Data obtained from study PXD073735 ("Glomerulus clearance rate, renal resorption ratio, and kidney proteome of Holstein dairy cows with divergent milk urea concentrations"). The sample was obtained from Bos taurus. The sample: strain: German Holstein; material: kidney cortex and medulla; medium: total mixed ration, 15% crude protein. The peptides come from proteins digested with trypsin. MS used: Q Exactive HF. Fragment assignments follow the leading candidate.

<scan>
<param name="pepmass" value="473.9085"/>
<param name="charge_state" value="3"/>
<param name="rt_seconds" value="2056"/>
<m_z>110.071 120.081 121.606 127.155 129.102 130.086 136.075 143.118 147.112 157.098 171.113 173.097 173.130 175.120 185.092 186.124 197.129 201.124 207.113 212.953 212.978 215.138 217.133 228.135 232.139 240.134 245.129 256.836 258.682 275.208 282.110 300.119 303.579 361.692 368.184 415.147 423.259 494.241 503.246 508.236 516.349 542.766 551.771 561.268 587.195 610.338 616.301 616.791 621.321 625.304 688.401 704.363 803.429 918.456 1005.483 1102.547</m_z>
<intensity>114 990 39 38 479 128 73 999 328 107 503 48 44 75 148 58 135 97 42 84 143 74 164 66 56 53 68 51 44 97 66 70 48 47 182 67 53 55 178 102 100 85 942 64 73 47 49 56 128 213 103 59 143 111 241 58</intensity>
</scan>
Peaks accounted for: 147.11 is y1 +K | 275.21 is y2 +K | 516.35 is y4 +LQ | 258.68 is y4²⁺ | 688.40 is y6 +GD | 803.43 is y7 +D | 918.46 is y8 +D | 1005.48 is y9 +S | 503.25 is y9²⁺ | 1102.55 is y10 +P | 551.77 is y10²⁺ | 368.18 is y10³⁺ | 625.30 is y11²⁺ +F | 171.11 is b2 +AV | 129.10 is y1-H2O | 130.09 is y1-NH3 | 494.24 is y9-H2O²⁺ | 542.77 is y10-H2O²⁺ | 616.30 is y11-H2O²⁺ | 616.79 is y11-NH3²⁺ | 143.12 is a2 | 157.10 is internal PS-CO | 185.09 is internal PS | 217.13 is internal FP-CO | 245.13 is internal FP | 282.11 is internal PSD-H2O | 300.12 is internal PSD | 415.15 is internal PSDD | 587.20 is internal PSDDGD | 120.08 is F immonium
Matches:
1) AVFPSDDGDLQKK | 99%
PTMs: none | Precursor error: -0.3 ppm | Bonds covered: 9 of 12 | Precursor neutral mass: 1418.704 Da | Specificity: one end was not made by the enzyme | Stretches of unproven order: A1-V2, G8-D9, L10-Q11